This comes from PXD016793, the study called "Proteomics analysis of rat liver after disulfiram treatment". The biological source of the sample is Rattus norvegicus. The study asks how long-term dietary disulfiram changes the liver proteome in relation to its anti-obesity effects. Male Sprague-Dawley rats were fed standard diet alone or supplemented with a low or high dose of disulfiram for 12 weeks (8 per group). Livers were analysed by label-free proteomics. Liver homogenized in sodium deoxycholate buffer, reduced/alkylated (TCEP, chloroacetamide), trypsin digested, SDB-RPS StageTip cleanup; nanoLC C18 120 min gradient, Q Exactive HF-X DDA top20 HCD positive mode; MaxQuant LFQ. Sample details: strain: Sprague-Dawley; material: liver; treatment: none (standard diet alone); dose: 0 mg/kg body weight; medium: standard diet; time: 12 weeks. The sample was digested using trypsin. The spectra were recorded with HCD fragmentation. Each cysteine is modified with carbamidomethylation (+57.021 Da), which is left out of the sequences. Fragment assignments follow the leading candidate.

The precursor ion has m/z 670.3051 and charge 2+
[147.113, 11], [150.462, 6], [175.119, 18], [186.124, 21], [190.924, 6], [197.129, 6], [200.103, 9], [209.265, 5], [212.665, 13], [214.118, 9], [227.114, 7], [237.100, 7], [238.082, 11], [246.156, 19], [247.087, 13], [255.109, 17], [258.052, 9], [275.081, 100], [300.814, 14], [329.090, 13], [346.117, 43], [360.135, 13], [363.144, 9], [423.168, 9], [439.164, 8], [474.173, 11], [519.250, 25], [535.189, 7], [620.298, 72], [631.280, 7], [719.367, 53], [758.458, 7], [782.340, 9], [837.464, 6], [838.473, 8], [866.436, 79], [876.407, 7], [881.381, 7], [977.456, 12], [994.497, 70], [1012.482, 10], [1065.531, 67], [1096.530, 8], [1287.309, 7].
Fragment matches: 175.12 y1, 246.16 y2, 519.25 y5, 620.30 y6, 719.37 y7, 866.44 y8, 994.50 y9, 1065.53 y10, 275.08 b2, 346.12 b3, 474.17 b4, 258.05 b2-NH3, 329.09 b3-NH3, 247.09 a2, 200.10 int(AQ), 360.14 int(CAQ)
Top candidate: NCAQFVTGSQ[Deamidated]AR (95%)
Precursor mass error: -2.2 ppm
Intensity explained: 71%
Cleavages seen: 8 of 11
Protein's organism: Rattus norvegicus
Measured neutral mass: 1338.596 Da
Stretches of unproven order: N1-C2, G8-Q10